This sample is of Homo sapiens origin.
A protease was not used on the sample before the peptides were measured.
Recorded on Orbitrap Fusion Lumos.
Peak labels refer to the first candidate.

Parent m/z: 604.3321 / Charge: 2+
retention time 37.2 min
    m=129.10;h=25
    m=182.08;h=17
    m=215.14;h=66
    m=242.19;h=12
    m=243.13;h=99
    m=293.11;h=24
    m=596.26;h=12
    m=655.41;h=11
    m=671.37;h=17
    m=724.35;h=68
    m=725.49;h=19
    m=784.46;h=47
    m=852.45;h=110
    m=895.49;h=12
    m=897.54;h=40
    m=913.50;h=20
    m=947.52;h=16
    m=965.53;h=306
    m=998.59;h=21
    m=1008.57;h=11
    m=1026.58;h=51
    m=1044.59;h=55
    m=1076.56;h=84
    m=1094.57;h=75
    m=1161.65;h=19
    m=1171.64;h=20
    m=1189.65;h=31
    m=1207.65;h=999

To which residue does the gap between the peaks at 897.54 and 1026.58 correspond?
They sit 129.04 apart, and that matches glutamate (E) (residue mass 129.04).

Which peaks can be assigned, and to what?
- y1 +Y, 182.08
- y5, 596.26
- y6 +K, 724.35
- y7 +K, 852.45
- y8 +I, 965.53
- y9 +E, 1094.57
- b2 +LE, 243.13
- b6, 725.49
- b8 +GD, 897.54
- b9 +E, 1026.58
- y2-H2O, 293.11
- y8-H2O, 947.52
- y9-H2O, 1076.56
- b9-H2O, 1008.57
- a2, 215.14
- a9, 998.59
- prec, 1207.65
- int(IK), 242.19

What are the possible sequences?
LEIKKIGDEY
Posterior probability: 0.99

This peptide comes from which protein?
T-complex protein 1 subunit gamma (CCT3, P49368), residues 350 to 359.

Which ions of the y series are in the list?
y1, y5, y6, y7, y8 and y9.